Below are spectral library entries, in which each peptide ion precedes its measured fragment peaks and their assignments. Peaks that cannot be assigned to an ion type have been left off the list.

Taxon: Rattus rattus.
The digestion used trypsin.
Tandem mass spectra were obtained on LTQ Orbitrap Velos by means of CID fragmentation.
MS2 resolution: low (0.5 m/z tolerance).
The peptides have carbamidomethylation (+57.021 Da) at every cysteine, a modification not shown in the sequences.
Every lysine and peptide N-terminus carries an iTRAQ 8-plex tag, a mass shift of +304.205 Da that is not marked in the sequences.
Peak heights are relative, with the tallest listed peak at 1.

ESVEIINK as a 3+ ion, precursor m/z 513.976
-----
mz 565.40 abund 1.00 (y2)
mz 862.56 abund 0.58 (b5)
mz 431.94 abund 0.53 (b5^2+)
mz 749.49 abund 0.39 (b4)
mz 451.44 abund 0.29 (y1)
mz 863.56 abund 0.18 (b5 isotope)
mz 678.53 abund 0.18 (y3)
mz 566.39 abund 0.16 (y2 isotope)
mz 661.57 abund 0.14 (y3-NH3)
mz 339.94 abund 0.11 (y3^2+)
mz 488.37 abund 0.10 (b6^2+)
mz 750.49 abund 0.09 (b4 isotope)
mz 548.38 abund 0.09 (y2-NH3)
mz 283.37 abund 0.07 (y2^2+)
mz 620.42 abund 0.07 (b3)
mz 375.31 abund 0.06 (b4^2+)
mz 975.64 abund 0.05 (b6)
mz 461.15 abund 0.05 (y5^2+)
mz 396.49 abund 0.05 (y4^2+)
mz 452.44 abund 0.05 (y1 isotope)
mz 679.52 abund 0.04 (y3 isotope)
mz 547.41 abund 0.03 (y2-H2O)
mz 976.68 abund 0.03 (b6 isotope)
mz 791.59 abund 0.02 (y4)
mz 549.40 abund 0.02 (y2-NH3 isotope)
mz 521.35 abund 0.02 (b2)
mz 662.48 abund 0.01 (y3-NH3 isotope)
mz 621.39 abund 0.01 (b3 isotope)
-----
Assignment confidence: 99%

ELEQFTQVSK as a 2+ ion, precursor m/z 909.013
-----
mz 676.45 abund 1.00 (b3)
mz 1279.72 abund 0.89 (b8)
mz 804.52 abund 0.84 (b4)
mz 434.29 abund 0.83 (b1)
mz 866.62 abund 0.80 (y5)
mz 538.29 abund 0.74 (y2)
mz 951.58 abund 0.71 (b5)
mz 1383.80 abund 0.64 (y9)
mz 1013.70 abund 0.57 (y6)
mz 451.44 abund 0.55 (y1)
mz 547.34 abund 0.55 (b2)
mz 1180.58 abund 0.55 (b7)
mz 1384.81 abund 0.52 (y9 isotope)
mz 1141.76 abund 0.47 (y7)
mz 1280.70 abund 0.45 (b8 isotope)
mz 1270.68 abund 0.40 (y8)
mz 1181.73 abund 0.38 (b7 isotope)
mz 1348.75 abund 0.35 (b9-H2O)
mz 637.42 abund 0.32 (y3)
mz 805.44 abund 0.29 (b4 isotope)
mz 1034.57 abund 0.29 (b6-H2O)
mz 952.73 abund 0.26 (b5 isotope)
mz 1271.74 abund 0.26 (y8 isotope)
mz 923.58 abund 0.25 (a5)
mz 1366.85 abund 0.24 (b9)
mz 1052.68 abund 0.24 (b6)
mz 748.56 abund 0.24 (y4-NH3)
mz 677.52 abund 0.23 (b3 isotope)
mz 867.58 abund 0.21 (y5 isotope)
mz 765.55 abund 0.19 (y4)
mz 539.46 abund 0.15 (y2 isotope)
mz 519.41 abund 0.15 (a2)
mz 1367.79 abund 0.15 (b9 isotope)
mz 1035.68 abund 0.15 (b6-H2O isotope)
mz 1142.64 abund 0.15 (y7 isotope)
mz 1014.74 abund 0.14 (y6 isotope)
mz 435.33 abund 0.12 (b1 isotope)
-----
Assignment confidence: 99%

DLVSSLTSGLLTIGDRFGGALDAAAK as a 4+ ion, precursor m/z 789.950
-----
mz 522.35 abund 1.00 (y2)
mz 451.34 abund 0.70 (y1)
mz 1133.48 abund 0.67 (b20^2+)
mz 1040.92 abund 0.52 (b17^2+)
mz 593.41 abund 0.49 (y3)
mz 967.23 abund 0.33 (b16^2+)
mz 793.96 abund 0.25 (b13-H2O^2+)
mz 664.44 abund 0.25 (y4)
mz 883.98 abund 0.17 (y15^2+)
mz 690.95 abund 0.16 (y11^2+)
mz 831.74 abund 0.16 (b14^2+)
mz 1069.54 abund 0.16 (y19^2+ or b18^2+)
mz 632.47 abund 0.15 (b3)
mz 523.36 abund 0.15 (y2 isotope)
mz 833.59 abund 0.14 (y14^2+)
mz 892.64 abund 0.09 (y6)
mz 1031.68 abund 0.09 (b17-H2O^2+)
mz 594.48 abund 0.08 (y3 isotope)
mz 665.50 abund 0.07 (y4 isotope)
mz 452.37 abund 0.07 (y1 isotope)
mz 1164.72 abund 0.07 (b9)
mz 1277.67 abund 0.06 (b10)
-----
Assignment confidence: 99%

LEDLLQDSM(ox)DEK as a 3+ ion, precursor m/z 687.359
-----
mz 451.42 abund 1.00 (y1)
mz 775.50 abund 0.72 (b4)
mz 695.40 abund 0.61 (y3)
mz 580.46 abund 0.61 (y2)
mz 662.53 abund 0.40 (b3)
mz 1016.70 abund 0.37 (b6)
mz 888.64 abund 0.34 (b5)
mz 1044.62 abund 0.33 (y6)
mz 776.51 abund 0.28 (b4 isotope)
mz 418.34 abund 0.25 (b1)
mz 696.52 abund 0.23 (y3 isotope)
mz 1218.74 abund 0.16 (b8)
mz 842.55 abund 0.16 (y4)
mz 1131.76 abund 0.14 (b7)
mz 547.32 abund 0.12 (b2)
mz 889.62 abund 0.11 (b5 isotope)
mz 1017.78 abund 0.11 (b6 isotope)
mz 452.45 abund 0.10 (y1 isotope)
mz 226.26 abund 0.10 (y1^2+)
mz 929.53 abund 0.10 (y5)
mz 562.36 abund 0.10 (y2-H2O)
mz 1132.73 abund 0.10 (b7 isotope)
mz 843.56 abund 0.09 (y4 isotope)
-----
Assignment confidence: 99%

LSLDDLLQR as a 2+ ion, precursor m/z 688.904
-----
mz 529.37 abund 1.00 (y4)
mz 959.59 abund 0.94 (y8)
mz 848.56 abund 0.70 (b5)
mz 644.46 abund 0.68 (y5)
mz 418.40 abund 0.50 (b1)
mz 733.53 abund 0.40 (b4)
mz 960.58 abund 0.38 (y8 isotope)
mz 849.59 abund 0.21 (b5 isotope)
mz 530.38 abund 0.19 (y4 isotope)
mz 645.45 abund 0.18 (y5 isotope)
mz 872.57 abund 0.17 (y7)
mz 759.52 abund 0.17 (y6)
mz 961.65 abund 0.15 (b6)
mz 734.52 abund 0.13 (b4 isotope)
mz 618.35 abund 0.09 (b3)
mz 487.39 abund 0.08 (b2-H2O)
mz 390.41 abund 0.08 (a1)
mz 873.63 abund 0.08 (y7 isotope)
mz 505.39 abund 0.08 (b2)
mz 600.45 abund 0.07 (b3-H2O)
mz 1202.80 abund 0.06 (b8)
mz 416.36 abund 0.05 (y3)
mz 760.45 abund 0.05 (y6 isotope)
mz 419.39 abund 0.05 (b1 isotope)
mz 962.63 abund 0.04 (b6 isotope)
mz 942.59 abund 0.04 (y8-NH3)
mz 941.60 abund 0.04 (y8-H2O)
mz 286.26 abund 0.04 (y2-NH3)
mz 715.51 abund 0.03 (b4-H2O)
mz 1203.80 abund 0.03 (b8 isotope)
mz 512.37 abund 0.03 (y4-NH3)
mz 627.50 abund 0.03 (y5-NH3)
-----
Assignment confidence: 99%